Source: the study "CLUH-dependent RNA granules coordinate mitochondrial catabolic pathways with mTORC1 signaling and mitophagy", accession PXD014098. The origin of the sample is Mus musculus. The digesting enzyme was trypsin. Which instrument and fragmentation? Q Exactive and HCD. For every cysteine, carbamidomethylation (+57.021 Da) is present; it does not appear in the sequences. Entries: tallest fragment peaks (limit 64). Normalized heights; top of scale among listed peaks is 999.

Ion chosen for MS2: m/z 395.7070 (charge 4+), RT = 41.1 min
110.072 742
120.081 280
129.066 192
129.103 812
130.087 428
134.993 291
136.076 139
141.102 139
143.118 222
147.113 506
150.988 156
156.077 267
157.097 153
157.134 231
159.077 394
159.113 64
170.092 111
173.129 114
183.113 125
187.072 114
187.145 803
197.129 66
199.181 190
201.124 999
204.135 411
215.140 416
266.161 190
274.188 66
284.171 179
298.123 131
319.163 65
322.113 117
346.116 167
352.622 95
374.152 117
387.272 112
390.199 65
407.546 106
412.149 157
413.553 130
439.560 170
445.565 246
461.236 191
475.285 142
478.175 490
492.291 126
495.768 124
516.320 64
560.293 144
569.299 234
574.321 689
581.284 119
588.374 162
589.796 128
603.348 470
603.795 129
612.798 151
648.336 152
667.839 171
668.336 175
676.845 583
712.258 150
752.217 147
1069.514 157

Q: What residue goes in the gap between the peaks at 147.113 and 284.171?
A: The residue matching the gap of 137.058 is histidine (H), residue mass 137.059.

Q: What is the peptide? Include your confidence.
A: GAVGGTFDRLHNAHK
Reliability: secure, 99%

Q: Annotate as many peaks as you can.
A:
| m/z | ion |
|---|---|
| 147.113 | y(1) +K |
| 284.171 | y(2) +H |
| 495.768 | y(8)(2+) |
| 569.299 | y(9)(2+) +F |
| 413.553 | y(10)(3+) +T |
| 648.336 | y(11)(2+) +G |
| 676.845 | y(12)(2+) +G |
| 129.066 | b(2) +GA |
| 129.103 | y(1)-18 |
| 130.087 | y(1)-17 |
| 266.161 | y(2)-18 |
| 560.293 | y(9)-18(2+) |
| 667.839 | y(12)-18(2+) |
| 668.336 | y(12)-17(2+) |
| 110.072 | H immonium |
| 120.081 | F immonium |

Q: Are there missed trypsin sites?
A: Yes; the enzyme missed 1, after R9.

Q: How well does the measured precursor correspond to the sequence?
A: We calculate m/z 395.7077, so the error is -1.7 ppm.

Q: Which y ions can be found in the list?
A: y1, y2, y8, y9, y10, y11 and y12.